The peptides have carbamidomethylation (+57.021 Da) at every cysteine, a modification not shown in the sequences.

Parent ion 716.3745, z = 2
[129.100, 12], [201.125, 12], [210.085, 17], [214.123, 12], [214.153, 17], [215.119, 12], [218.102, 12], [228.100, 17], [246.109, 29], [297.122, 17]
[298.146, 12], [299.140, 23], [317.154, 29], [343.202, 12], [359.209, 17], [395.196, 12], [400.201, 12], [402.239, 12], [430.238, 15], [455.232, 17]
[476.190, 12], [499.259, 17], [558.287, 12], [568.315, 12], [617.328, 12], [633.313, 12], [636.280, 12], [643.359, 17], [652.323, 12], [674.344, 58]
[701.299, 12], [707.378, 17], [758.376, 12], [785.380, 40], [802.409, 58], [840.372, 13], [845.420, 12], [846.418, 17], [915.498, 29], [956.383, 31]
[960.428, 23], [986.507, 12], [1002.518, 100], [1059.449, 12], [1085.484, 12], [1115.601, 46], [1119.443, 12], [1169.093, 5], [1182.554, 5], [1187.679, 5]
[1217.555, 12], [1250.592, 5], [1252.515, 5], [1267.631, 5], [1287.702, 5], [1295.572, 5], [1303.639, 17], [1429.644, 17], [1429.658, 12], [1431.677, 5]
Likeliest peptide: GSTALSIQGQENVK, 0.99
Modified residues: none
Calculated monoisotopic mass: 1430.7365 Da
Precursor error: -1.4 ppm
Share of listed intensity explained: 48%
Cleavages seen: 8 of 13
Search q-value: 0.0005
Protein match: Transferase At4g12130, mitochondrial (LOC101510163, A0A1S2YAJ9)
Position in protein: 367-380
Species: Cicer arietinum
Identified fragments: 201.125 (int LS), 228.100 (b3-H2O), 246.109 (b3), 299.140 (b4-H2O), 343.202 (y3-NH3), 402.239 (a5), 430.238 (b5), 499.259 (b6-H2O), 617.328 (y5), 674.344 (y6), 707.378 (parent-H2O^2), 785.380 (y7-NH3), 802.409 (y7), 915.498 (y8), 1002.518 (y9), 1115.601 (y10), 1267.631 (b13-H2O), 1287.702 (y12)

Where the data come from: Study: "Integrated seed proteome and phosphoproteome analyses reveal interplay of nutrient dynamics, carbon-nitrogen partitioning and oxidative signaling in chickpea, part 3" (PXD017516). The sample is from Cicer arietinum. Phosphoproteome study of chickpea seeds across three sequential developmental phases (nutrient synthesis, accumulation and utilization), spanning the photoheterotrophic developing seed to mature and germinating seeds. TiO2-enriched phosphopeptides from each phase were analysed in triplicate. The sample: material: seed; extract: TiO2 phosphopeptide enrichment. The protease here was trypsin. Measured on TripleTOF 6600.